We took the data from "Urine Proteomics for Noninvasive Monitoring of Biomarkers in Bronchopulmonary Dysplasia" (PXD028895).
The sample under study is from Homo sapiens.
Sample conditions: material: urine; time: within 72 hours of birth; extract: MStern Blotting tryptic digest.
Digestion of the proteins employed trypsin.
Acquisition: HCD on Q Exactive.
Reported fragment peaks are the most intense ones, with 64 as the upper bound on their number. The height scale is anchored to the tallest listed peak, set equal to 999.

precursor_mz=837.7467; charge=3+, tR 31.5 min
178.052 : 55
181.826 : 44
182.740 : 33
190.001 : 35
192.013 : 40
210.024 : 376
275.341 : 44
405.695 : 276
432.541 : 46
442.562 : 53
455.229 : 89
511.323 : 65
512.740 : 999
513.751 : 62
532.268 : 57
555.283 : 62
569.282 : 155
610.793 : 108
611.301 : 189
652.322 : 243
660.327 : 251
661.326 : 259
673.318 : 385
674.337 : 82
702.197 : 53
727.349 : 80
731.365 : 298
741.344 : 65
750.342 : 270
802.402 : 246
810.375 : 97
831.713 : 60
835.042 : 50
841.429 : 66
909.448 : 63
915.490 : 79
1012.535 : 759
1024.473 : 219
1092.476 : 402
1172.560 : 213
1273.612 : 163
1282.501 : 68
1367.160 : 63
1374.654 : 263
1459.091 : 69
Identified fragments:
532.268,y4
660.327,y6 +GA
731.365,y7 +A
802.402,y8 +A
915.490,y9 +L
1012.535,y10 +P
1172.560,y11 +C[Carbamidomethyl]
1273.612,y12 +T
1374.654,y13 +T
673.318,b6
810.375,b7 +H
405.695,b7++
909.448,b8 +V
455.229,b8++
1024.473,b9 +D
512.740,b9++
569.282,b10++ +L
750.342,b13++ +TTC[Carbamidomethyl]
610.793,b11-H2O++
611.301,b11-NH3++
661.326,b12-H2O++
741.344,b13-H2O++
First choice: [Carbamyl]-TRVTGDHVDLTTC[Carbamidomethyl]PLAAGAQQEK (65%) or anything else (35%)